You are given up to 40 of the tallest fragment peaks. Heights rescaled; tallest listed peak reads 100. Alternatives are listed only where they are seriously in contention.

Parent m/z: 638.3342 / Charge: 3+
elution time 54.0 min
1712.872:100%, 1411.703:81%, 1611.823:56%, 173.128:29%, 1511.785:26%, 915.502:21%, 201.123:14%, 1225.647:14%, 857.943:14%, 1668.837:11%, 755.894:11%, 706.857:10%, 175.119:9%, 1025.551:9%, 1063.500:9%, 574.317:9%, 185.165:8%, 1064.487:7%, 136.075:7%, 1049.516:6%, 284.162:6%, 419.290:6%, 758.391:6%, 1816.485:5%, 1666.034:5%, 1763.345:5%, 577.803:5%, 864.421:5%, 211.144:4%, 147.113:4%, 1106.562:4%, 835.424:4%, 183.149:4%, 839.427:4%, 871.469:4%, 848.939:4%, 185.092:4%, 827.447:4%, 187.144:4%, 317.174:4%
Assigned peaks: y1 +R = 175.119, y8 = 1025.551, y9^2 +E = 577.803, y11 +WA = 1411.703, y12^2 +V = 755.894, y13 +T = 1611.823, y14 +T = 1712.872, b2 +SL = 201.123, y7-17 = 871.469, b3-18 = 284.162, a2 = 173.128
Proposed peptide: SLTTVWAEHLSEEVRR
P(correct): 0.99
Runners-up: none in contention
Modifications: none; Bonds covered: 7 of 15; Protein match: Large ribosomal subunit protein uL3 (RPL3, Q59LS1); Precursor neutral mass: 1911.981 Da

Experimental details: The sample is from Candida albicans. The study develops mass spectrometry and bioinformatics pipelines to detect low-level amino acid misincorporation across the Candida albicans proteome. It compares a wild-type strain with an engineered strain that misincorporates leucine at high levels at CUG codons. Each lysate was split into 8 gel fractions, and the fractions were reinjected using exclusion lists. Recorded for this sample: strain: T0; genotype: wild type; material: cells; medium: YPD; time: exponential phase (OD 1.0-1.5). Cleavage enzyme: trypsin. Measurements were performed with Q Exactive as the instrument.